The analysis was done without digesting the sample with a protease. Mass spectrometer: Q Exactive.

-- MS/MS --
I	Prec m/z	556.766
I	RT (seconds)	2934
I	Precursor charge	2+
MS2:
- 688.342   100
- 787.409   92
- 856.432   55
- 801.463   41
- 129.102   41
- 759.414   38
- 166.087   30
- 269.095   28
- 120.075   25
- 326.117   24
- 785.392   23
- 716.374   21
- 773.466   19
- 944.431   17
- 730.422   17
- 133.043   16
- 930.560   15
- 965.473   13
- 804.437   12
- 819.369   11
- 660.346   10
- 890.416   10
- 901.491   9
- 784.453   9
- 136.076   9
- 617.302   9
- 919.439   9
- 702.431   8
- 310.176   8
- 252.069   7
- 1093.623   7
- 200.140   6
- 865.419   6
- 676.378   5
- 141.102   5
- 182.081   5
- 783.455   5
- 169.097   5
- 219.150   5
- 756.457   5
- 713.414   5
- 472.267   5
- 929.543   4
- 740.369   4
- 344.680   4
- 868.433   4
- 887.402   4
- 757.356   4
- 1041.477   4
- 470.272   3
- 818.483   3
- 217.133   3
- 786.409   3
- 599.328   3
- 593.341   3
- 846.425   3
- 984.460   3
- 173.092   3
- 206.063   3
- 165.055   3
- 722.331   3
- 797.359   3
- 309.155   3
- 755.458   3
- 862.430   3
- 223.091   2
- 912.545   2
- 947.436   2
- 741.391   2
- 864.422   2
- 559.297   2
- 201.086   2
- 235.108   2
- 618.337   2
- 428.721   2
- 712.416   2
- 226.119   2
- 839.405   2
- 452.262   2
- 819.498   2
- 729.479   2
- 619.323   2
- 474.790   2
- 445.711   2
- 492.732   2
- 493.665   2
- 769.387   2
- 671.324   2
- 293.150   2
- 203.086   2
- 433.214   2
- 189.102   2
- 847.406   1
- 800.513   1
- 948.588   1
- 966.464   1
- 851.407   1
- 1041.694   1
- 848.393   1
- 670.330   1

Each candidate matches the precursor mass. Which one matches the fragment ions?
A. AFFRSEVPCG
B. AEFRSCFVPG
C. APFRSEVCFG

The answer is C.

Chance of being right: 0.99
Fragment assignments: y3+ at 326.117 | y7+ at 797.359 | y8+ at 944.431 | y9+ at 1041.477 | b2+ at 169.097 | b4+ at 472.267 | b5+ at 559.297 | b6+ at 688.342 | b6++ at 344.680 | b7+ at 787.409 | b8+ at 890.416 | b8++ at 445.711 | b6-H2O+ at 670.330 | b6-NH3+ at 671.324 | b7-H2O+ at 769.387 | a2+ at 141.102 | a6+ at 660.346 | a7+ at 759.414 | int PFRSE at 617.302 | int PFRSEV at 716.374